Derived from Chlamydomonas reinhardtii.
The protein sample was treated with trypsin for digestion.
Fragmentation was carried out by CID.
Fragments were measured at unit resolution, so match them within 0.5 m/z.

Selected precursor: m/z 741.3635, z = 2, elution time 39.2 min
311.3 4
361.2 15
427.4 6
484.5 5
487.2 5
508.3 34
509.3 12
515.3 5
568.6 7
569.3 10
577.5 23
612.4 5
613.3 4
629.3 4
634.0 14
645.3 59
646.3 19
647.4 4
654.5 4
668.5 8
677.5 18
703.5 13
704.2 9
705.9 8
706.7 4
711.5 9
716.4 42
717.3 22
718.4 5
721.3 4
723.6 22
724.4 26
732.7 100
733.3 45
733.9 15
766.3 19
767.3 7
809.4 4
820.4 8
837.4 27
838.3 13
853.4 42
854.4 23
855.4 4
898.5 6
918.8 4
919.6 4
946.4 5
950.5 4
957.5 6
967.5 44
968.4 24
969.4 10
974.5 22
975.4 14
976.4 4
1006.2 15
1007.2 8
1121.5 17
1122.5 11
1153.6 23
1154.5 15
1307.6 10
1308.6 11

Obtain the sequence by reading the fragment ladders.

The 2+ precursor at m/z 741.3635 corresponds to a neutral mass of 1480.712 Da.

y series | from C-terminus | start H2O + H+ (19.018):
y2 361.2: +342.2 = a mass that would fit R + W
y3 508.3: +147.1 = F
y4 645.3: +137.0 = H
y5 716.4: +71.1 = A
y6 853.4: +137.0 = H
y7 967.5: +114.1 = N
y8 1153.6: +186.1 = W
Last y ion to MH+: 328.1 = a gap that this step does not resolve

Start at 1.007 (a proton) and follow the b series from the N-terminus:
b 515.3: +514.3 = a gap that this step does not resolve
b 629.3: +114.0 = N
b 766.3: +137.0 = H
b 837.4: +71.1 = A
b 974.5: +137.1 = H
b 1121.5: +147.0 = F
b 1307.6: +186.1 = W
Gap between the last b ion and the whole peptide (MH+, less water): 156.1 = R

The steps fix <328.1>WNHAHFWR, where a mass stands for residues that they leave open.

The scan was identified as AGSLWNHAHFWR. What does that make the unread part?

Gap 328.1 -> AGSL (328.175)
The whole peptide comes to 1480.711 Da, against 1480.712 measured.

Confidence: 99%
What each peak is:
m/z 361.2: y2
m/z 508.3: y3
m/z 645.3: y4
m/z 716.4: y5
m/z 853.4: y6
m/z 427.4: y6 2+
m/z 967.5: y7
m/z 484.5: y7 2+
m/z 1153.6: y8
m/z 577.5: y8 2+
m/z 634.0: y9 2+
m/z 677.5: y10 2+
m/z 705.9: y11 2+
m/z 515.3: b5
m/z 629.3: b6
m/z 766.3: b7
m/z 837.4: b8
m/z 974.5: b9
m/z 1121.5: b10
m/z 1307.6: b11
m/z 950.5: y7-NH3
m/z 311.3: b4-H2O
m/z 612.4: b6-NH3
m/z 820.4: b8-NH3
m/z 957.5: b9-NH3
m/z 487.2: a5
m/z 809.4: a8
m/z 946.4: a9
m/z 732.7: prec-H2O 2+
m/z 733.3: prec-NH3 2+
m/z 509.3: y3 M+1
m/z 646.3: y4 M+1
m/z 717.3: y5 M+1
m/z 767.3: b7 M+1
m/z 838.3: b8 M+1
m/z 854.4: y6 M+1
m/z 968.4: y7 M+1
m/z 975.4: b9 M+1
m/z 1122.5: b10 M+1
m/z 1154.5: y8 M+1